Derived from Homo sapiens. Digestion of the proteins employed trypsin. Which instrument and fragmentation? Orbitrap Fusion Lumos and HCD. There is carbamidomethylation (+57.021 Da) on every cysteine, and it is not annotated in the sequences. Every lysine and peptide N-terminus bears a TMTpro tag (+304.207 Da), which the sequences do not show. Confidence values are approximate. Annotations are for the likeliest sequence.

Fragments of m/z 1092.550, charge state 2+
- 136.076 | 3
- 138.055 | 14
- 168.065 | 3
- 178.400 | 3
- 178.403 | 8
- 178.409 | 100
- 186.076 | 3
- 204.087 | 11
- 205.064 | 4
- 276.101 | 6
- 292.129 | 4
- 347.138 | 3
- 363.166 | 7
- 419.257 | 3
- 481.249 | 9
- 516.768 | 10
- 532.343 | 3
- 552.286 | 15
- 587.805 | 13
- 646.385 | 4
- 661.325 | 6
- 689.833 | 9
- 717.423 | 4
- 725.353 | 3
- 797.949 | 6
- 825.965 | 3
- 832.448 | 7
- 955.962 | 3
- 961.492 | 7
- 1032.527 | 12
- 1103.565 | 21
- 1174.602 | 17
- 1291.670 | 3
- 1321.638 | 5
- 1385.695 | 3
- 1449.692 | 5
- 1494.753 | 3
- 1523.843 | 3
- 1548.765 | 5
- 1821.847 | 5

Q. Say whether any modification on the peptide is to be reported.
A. Yes. Mods: oxidation on M10.

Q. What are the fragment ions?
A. 1103.57: b8+ | 1174.60: b9+ | 1032.53: b7+ | 363.17: internal YQA | 961.49: b6+ | 832.45: b5+ | 276.10: internal AM(ox)G | 1449.69: b12+ | 1548.77: b13+ | 1321.64: b10+ | 646.39: b3+ | 717.42: b4+ | 532.34: b2+ | 136.08: Imm-Y | 419.26: b1+ | 347.14: internal AAM(ox)G | 1385.70: b12-CH4SO+

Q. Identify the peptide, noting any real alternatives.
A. NINADEAAAM(ox)GAVYQAAAL (prob. 99%)

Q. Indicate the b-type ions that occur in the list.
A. b1, b2, b3, b4, b5, b6, b7, b8, b9, b10, b12 and b13.

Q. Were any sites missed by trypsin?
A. No.